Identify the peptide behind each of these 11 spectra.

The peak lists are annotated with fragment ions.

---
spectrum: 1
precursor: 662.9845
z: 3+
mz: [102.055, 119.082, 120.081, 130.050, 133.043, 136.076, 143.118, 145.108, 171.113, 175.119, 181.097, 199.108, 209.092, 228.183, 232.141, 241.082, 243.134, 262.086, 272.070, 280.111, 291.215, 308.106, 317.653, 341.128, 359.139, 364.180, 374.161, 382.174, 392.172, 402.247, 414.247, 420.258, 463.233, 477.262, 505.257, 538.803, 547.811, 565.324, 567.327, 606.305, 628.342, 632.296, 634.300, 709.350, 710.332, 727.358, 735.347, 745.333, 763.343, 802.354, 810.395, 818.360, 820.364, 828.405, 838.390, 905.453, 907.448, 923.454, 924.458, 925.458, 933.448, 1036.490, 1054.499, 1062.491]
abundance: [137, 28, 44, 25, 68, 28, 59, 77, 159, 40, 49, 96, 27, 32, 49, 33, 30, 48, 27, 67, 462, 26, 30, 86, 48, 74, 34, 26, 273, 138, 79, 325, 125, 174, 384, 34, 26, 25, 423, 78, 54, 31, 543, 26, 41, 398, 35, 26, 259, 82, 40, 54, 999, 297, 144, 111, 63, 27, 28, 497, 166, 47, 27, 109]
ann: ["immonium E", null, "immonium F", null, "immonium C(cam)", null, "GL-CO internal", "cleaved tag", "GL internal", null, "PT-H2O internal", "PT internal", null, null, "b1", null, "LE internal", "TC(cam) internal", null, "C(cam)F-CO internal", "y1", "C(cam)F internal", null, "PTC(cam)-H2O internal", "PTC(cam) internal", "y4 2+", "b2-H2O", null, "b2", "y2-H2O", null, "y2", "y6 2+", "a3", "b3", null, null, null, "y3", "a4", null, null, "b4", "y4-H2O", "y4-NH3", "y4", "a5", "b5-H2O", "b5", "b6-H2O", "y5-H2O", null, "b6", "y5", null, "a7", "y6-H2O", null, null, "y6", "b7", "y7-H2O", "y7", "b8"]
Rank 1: (itraq4)-SC(cam)LEEGLEPTC(cam)FEK(itraq4)
Probability: 99%
Calculated mass: 1985.9318 Da
Precursor mass error: -0.1 ppm
From protein: Flavin-containing monooxygenase (Gm4846, B2RWH8)
Residues: 21-34
Order not fixed by the main ion series: none

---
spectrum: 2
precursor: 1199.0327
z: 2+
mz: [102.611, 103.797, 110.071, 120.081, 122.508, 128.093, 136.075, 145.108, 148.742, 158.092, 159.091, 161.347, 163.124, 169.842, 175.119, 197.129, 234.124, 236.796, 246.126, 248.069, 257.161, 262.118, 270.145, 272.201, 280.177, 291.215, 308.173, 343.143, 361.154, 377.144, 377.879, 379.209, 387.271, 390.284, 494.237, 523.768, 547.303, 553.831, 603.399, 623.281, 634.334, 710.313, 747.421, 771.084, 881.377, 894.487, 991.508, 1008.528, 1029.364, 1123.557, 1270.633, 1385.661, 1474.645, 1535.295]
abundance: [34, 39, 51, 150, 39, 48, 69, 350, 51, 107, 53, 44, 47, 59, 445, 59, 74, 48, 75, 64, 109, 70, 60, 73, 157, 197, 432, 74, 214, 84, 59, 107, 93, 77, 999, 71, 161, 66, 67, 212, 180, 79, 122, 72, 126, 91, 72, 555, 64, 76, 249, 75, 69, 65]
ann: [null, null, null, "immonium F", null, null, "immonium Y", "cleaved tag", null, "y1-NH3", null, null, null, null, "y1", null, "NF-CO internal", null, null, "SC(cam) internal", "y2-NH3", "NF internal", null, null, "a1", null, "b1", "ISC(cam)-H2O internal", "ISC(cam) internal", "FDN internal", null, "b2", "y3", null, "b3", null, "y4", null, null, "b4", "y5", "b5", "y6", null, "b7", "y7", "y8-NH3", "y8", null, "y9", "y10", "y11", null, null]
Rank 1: (itraq4)-YADESGNMDFDNFISC(cam)LVR
Probability: 99%
Calculated mass: 2396.0535 Da
Precursor mass error: -1.1 ppm
From protein: Calpain small subunit 1 (Capns1, O88456)
Residues: 217-235
Order not fixed by the main ion series: G6-N7, L17-V18

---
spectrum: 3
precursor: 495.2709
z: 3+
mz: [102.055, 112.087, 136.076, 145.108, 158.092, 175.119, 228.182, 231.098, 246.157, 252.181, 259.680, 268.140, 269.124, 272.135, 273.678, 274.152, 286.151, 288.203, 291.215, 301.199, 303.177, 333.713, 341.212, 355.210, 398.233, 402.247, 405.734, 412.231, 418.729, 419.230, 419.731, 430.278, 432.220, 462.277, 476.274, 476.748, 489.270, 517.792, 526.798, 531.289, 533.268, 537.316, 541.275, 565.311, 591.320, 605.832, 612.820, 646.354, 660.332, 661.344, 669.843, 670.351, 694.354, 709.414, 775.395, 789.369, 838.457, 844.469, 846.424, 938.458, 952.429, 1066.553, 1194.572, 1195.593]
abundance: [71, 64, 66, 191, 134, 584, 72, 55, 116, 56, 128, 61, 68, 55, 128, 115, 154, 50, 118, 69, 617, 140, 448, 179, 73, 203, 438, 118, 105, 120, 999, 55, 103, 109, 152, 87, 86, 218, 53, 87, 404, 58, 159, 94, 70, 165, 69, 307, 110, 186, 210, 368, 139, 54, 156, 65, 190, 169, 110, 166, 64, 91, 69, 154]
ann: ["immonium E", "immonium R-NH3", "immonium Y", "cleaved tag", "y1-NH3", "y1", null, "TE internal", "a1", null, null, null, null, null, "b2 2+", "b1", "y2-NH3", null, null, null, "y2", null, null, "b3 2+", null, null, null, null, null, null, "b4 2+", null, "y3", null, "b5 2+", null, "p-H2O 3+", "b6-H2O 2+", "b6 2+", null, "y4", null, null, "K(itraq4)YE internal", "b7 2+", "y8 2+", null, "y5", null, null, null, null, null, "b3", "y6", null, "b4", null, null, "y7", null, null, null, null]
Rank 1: (itraq4)-EK(itraq4)YEITEQR
Probability: 99%
Calculated mass: 1482.7922 Da
Precursor mass error: -0.9 ppm
From protein: Large ribosomal subunit protein eL6 (Rpl6, P47911)
Residues: 246-254
Order not fixed by the main ion series: none

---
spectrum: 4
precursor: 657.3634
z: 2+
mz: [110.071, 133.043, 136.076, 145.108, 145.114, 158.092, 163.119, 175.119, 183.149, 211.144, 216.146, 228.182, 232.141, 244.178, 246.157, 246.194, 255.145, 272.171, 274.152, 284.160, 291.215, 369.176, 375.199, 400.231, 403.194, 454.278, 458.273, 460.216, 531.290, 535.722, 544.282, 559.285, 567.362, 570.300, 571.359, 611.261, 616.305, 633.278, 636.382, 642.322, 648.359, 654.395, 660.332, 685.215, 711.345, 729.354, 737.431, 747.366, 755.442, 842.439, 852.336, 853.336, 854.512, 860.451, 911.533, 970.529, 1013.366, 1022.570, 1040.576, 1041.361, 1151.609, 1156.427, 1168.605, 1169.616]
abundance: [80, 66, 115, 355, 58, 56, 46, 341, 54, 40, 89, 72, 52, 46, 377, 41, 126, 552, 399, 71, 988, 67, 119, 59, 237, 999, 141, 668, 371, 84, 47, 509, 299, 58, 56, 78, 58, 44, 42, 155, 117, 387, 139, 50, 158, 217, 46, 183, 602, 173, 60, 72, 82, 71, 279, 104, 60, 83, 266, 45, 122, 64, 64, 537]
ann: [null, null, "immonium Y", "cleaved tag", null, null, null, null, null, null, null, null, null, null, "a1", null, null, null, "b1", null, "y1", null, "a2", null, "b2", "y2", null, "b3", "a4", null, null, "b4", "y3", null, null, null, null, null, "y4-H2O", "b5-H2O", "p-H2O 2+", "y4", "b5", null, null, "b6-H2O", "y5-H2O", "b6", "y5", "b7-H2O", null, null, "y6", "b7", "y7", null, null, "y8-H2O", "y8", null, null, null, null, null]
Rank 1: (itraq4)-EEGVTSLYK(itraq4)
Probability: 99%
Calculated mass: 1312.7118 Da
Precursor mass error: +0.3 ppm
From protein: Mitochondrial carnitine/acylcarnitine carrier protein (Slc25a20, Q9Z2Z6)
Residues: 259-267
Order not fixed by the main ion series: none

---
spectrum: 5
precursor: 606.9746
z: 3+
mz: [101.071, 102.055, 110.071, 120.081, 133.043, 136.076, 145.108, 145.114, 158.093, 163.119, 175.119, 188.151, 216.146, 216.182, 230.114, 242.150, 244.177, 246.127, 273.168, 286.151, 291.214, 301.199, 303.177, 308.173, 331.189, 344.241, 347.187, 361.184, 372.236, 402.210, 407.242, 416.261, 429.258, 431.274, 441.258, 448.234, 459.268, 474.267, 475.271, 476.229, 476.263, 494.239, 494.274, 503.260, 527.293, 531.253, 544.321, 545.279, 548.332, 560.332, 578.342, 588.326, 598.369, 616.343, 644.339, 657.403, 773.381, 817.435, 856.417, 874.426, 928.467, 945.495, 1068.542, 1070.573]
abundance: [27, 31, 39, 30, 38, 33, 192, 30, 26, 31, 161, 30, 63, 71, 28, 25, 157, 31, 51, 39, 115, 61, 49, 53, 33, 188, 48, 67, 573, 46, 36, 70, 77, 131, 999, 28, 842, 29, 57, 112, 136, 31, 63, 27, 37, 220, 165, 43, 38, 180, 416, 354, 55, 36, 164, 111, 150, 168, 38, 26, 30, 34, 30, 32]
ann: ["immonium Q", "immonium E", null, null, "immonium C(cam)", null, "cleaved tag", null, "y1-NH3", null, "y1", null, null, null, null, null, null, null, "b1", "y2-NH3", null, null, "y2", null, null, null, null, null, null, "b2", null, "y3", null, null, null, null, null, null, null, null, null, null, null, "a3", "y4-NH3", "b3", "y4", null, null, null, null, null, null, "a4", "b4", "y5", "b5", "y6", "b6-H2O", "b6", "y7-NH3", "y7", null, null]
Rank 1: (itraq4)-QEELETQC(cam)IQLQR
Probability: 99%
Calculated mass: 1817.9063 Da
Precursor mass error: -2.4 ppm
From protein: UBX domain-containing protein 11 (Ubxn11, Q9D572)
Residues: 124-136
Order not fixed by the main ion series: none

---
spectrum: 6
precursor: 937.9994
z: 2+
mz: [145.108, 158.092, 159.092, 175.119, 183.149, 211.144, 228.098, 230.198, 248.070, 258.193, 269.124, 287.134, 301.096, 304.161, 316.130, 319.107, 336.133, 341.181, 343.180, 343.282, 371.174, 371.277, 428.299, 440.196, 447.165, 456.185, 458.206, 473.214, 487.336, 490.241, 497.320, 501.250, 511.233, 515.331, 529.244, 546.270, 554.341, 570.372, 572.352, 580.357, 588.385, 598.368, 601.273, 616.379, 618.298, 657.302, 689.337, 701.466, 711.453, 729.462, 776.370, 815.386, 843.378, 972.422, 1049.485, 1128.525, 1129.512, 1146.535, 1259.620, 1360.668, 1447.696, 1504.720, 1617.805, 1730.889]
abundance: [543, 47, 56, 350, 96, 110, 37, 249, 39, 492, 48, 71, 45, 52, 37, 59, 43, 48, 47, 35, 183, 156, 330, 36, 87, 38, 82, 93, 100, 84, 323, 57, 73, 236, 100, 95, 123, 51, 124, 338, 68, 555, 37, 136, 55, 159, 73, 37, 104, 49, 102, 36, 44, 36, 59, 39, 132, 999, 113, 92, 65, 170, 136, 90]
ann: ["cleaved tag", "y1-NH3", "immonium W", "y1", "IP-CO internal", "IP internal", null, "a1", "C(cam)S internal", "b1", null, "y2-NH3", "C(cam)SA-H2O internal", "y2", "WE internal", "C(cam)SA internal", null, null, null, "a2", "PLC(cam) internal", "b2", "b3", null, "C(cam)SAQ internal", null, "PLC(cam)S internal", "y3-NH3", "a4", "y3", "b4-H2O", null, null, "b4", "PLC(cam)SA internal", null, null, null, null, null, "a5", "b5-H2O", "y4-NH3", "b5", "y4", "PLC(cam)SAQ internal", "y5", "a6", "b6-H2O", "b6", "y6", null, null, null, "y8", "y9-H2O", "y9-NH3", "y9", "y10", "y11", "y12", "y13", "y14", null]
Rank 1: (itraq4)-LLGSTIPLC(cam)SAQWER
Probability: 99%
Calculated mass: 1873.9842 Da
Precursor mass error: +0.0 ppm
From protein: Carnitine O-palmitoyltransferase 1, liver isoform (Cpt1a, P97742)
Residues: 296-310
Order not fixed by the main ion series: L8-C9

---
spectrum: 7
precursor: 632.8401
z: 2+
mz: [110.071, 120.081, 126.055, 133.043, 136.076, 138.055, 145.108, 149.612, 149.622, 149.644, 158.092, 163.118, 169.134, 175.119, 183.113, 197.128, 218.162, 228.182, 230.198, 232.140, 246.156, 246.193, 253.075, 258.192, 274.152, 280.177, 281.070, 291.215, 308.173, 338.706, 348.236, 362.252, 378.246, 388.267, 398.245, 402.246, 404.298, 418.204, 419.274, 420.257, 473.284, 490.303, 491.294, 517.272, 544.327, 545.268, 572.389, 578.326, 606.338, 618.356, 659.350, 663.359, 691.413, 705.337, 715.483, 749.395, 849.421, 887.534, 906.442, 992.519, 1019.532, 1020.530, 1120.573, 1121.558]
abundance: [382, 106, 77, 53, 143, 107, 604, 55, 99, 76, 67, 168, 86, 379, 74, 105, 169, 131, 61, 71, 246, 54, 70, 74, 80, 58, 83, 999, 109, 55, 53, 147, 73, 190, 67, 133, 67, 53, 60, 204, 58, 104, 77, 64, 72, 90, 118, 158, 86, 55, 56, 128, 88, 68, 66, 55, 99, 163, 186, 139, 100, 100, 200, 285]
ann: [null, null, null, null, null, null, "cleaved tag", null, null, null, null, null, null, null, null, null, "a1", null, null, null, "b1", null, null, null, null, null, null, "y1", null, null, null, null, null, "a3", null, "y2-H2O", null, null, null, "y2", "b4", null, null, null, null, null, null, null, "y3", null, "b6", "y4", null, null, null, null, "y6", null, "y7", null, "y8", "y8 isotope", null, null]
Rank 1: (itraq4)-TLGGEGWEK(itraq4)
Probability: 99%
Calculated mass: 1263.6703 Da
Precursor mass error: -3.7 ppm
From protein: FAD synthase (Flad1, Q8R123)
Residues: 116-124
Order not fixed by the main ion series: none

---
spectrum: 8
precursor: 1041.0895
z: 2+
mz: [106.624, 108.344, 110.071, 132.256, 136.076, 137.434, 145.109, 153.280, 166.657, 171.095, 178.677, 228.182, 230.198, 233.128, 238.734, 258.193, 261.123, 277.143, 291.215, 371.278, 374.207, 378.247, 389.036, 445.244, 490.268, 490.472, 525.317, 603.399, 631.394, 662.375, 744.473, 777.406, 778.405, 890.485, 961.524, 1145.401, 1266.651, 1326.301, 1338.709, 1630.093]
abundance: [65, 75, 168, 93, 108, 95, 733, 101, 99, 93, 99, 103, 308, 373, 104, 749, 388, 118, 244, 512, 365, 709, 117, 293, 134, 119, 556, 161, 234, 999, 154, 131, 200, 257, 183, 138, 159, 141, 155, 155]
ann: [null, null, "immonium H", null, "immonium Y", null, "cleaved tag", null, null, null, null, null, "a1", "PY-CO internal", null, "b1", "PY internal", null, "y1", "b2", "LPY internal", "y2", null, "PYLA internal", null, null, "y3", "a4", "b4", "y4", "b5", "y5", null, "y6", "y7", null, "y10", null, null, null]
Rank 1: (itraq4)-ILPYLAAAYALDHFSK(itraq4)
Probability: 99%
Calculated mass: 2080.1601 Da
Precursor mass error: +2.1 ppm
From protein: Peroxisomal acyl-coenzyme A oxidase 3 (Acox3, Q9EPL9)
Residues: 356-371
Order not fixed by the main ion series: P3-Y4, A7-Y9

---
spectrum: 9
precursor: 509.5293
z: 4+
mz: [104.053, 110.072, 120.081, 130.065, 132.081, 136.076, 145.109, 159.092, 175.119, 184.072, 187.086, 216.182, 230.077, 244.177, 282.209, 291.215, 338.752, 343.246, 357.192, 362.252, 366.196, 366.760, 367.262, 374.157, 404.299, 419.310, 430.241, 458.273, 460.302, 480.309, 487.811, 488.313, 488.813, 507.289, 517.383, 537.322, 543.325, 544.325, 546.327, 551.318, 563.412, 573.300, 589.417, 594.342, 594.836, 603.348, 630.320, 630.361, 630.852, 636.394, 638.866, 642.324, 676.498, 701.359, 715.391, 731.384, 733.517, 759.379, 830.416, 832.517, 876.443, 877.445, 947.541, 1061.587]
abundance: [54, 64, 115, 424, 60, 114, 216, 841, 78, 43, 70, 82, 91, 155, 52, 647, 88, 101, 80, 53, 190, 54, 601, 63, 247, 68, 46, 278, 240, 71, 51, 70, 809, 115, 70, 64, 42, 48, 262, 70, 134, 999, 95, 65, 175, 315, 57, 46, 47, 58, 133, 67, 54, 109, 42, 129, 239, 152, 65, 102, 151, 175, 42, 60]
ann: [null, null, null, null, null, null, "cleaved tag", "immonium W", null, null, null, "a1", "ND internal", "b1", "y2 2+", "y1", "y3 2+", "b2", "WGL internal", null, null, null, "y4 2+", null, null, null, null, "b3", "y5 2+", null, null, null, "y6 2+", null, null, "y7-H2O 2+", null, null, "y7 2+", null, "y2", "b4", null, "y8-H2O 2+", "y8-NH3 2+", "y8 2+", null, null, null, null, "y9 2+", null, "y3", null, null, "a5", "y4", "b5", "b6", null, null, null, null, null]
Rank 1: (itraq4)-VVDDWANDGWGLK(itraq4)K(itraq4)
Probability: 99%
Calculated mass: 2034.0900 Da
Precursor mass error: -0.9 ppm
From protein: Calnexin (Canx, P35564)
Residues: 447-460
Order not fixed by the main ion series: none

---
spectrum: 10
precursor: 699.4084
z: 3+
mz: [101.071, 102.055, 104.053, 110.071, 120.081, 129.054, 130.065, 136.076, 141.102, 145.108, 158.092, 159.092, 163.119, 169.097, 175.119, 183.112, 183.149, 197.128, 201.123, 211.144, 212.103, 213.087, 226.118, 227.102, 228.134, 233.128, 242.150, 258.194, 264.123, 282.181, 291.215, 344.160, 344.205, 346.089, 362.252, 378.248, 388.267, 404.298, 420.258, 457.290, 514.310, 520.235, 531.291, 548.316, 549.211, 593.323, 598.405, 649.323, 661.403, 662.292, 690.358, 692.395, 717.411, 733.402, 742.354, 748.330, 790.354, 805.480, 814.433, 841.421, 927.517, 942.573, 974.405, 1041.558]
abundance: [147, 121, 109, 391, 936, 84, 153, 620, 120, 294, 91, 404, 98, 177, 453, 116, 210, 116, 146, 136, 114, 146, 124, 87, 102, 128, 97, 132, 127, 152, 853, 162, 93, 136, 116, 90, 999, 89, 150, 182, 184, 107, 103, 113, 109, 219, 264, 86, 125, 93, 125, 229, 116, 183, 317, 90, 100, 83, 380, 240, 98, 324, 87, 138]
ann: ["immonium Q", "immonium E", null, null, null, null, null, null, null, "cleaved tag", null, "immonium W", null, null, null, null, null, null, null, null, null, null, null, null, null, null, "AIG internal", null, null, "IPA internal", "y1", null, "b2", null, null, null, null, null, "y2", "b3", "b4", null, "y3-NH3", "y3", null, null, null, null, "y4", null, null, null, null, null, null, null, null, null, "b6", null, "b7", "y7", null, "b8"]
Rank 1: (itraq4)-QAIGWNINIPALLQEK(itraq4)
Probability: 99%
Calculated mass: 2095.2033 Da
Precursor mass error: +0.0 ppm
From protein: WD repeat-containing protein 37 (Wdr37, Q8CBE3)
Residues: 481-496
Order not fixed by the main ion series: Q1-A2, W5-N6, P10-L12

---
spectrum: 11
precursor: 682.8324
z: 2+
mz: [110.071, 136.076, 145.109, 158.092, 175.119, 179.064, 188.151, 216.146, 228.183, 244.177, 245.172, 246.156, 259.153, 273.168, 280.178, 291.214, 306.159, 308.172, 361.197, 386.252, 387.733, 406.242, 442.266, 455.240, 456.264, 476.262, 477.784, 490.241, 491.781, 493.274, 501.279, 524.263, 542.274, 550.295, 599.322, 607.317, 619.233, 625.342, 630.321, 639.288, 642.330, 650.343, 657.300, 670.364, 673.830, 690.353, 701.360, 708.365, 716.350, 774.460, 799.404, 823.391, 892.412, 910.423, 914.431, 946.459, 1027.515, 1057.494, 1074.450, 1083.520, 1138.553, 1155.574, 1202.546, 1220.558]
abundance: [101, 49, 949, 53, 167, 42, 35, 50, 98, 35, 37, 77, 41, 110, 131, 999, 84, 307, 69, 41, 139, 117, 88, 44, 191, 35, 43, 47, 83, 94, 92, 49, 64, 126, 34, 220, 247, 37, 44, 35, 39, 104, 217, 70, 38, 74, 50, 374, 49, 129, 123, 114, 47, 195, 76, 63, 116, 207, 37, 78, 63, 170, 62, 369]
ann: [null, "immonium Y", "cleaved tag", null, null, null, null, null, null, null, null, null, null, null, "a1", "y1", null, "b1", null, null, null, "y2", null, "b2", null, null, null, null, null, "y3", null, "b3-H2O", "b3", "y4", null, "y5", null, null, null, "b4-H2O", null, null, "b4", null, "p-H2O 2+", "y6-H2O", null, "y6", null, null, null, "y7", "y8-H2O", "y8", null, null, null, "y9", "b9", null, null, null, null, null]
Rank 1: (itraq4)-YFSDTGGSDK(itraq4)
Probability: 99%
Calculated mass: 1363.6499 Da
Precursor mass error: +0.2 ppm
Order not fixed by the main ion series: none

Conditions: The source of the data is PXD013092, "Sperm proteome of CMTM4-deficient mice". The sample was taken from Mus musculus. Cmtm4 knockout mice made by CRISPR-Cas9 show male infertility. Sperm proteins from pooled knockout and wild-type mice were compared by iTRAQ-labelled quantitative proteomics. The protease here was trypsin. The data come from Q Exactive.